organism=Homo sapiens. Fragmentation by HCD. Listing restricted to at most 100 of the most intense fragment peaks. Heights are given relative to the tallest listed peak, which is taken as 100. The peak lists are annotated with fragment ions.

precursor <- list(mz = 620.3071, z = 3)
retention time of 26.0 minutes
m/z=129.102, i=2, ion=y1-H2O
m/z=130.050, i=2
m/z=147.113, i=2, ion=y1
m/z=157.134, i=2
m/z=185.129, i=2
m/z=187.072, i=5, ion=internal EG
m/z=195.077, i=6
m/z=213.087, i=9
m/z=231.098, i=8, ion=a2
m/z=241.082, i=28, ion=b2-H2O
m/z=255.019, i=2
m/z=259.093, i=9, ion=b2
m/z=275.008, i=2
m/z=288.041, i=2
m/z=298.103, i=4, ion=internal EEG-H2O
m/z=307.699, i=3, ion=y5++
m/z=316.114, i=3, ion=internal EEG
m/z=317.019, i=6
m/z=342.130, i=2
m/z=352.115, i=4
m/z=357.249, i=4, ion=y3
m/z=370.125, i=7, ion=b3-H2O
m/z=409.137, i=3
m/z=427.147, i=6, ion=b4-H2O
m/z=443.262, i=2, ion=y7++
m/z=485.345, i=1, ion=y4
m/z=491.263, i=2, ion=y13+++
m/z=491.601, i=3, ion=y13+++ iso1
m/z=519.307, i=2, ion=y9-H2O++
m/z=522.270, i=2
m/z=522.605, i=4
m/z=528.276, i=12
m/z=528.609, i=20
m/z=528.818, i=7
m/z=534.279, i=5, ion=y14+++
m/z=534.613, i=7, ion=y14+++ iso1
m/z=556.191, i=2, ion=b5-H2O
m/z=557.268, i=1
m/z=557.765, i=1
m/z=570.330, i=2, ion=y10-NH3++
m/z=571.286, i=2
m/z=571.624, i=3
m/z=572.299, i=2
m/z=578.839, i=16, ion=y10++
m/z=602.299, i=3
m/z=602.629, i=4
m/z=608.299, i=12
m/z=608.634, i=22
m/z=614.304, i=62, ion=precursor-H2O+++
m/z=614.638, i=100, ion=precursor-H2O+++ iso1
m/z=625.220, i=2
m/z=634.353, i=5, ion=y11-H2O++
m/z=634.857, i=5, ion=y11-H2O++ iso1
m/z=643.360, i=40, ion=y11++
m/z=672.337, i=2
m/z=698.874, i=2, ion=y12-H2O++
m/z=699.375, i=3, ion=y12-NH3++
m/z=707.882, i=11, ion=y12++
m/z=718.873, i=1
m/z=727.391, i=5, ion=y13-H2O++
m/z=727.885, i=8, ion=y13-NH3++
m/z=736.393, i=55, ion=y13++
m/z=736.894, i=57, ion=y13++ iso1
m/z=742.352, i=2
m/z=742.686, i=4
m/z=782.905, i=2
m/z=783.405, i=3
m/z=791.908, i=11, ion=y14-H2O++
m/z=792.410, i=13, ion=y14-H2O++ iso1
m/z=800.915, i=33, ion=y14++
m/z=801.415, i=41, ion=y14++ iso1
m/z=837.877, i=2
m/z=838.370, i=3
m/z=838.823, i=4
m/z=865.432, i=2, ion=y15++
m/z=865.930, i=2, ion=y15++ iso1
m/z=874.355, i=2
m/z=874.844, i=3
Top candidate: EEEGEETGLRDEKPIK, confident
Modifications: none
Mass error: +2.1 ppm
Cleavages seen: 11 of 15
Protein match: Leucine-rich repeat flightless-interacting protein 1 (LRRFIP1, Q32MZ4)
Residues: 500-515
Stretches of unproven order: T7-L9, R10-D11, P14-I15